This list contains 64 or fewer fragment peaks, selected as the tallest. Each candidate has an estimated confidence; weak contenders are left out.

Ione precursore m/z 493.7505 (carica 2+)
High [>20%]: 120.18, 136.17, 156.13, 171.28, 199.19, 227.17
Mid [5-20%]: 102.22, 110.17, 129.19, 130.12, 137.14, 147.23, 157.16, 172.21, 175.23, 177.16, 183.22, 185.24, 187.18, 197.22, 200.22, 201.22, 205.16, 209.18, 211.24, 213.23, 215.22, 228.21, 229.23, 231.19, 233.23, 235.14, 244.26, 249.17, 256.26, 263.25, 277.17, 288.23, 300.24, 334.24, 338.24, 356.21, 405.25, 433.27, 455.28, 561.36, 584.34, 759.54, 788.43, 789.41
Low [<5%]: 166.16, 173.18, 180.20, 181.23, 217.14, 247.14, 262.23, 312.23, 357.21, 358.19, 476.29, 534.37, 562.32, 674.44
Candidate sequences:
1) VVGFEVEAH 99%
Modified residues: none
Theoretical neutral mass: 985.4869 Da
Precursor error: -0.5 ppm
Intensity explained: 48%
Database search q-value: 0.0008
Precursor neutral mass: 985.486 Da
Peptide ends: one end was not made by the enzyme
Marked peaks: imm H at 110.17, imm F at 120.18, y1 at 156.13, a2 at 171.28, b2-H2O at 181.23, b2 at 199.19, y2-H2O at 209.18, y2 at 227.17, b3 at 256.26, y3-H2O at 338.24, y3 at 356.21, y3 13C at 357.21, y4 at 455.28, y5 at 584.34, y7 at 788.43, y7 13C at 789.41

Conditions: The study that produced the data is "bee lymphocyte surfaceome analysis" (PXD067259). Sample species: Apis mellifera. Conditions of this sample: material: hemocytes; extract: cell-surface tryptic shaving peptides. The proteins were cleaved with trypsin. Instrument: Orbitrap Exploris 240; fragmentation: HCD. Fragment m/z values are accurate only to about 0.5.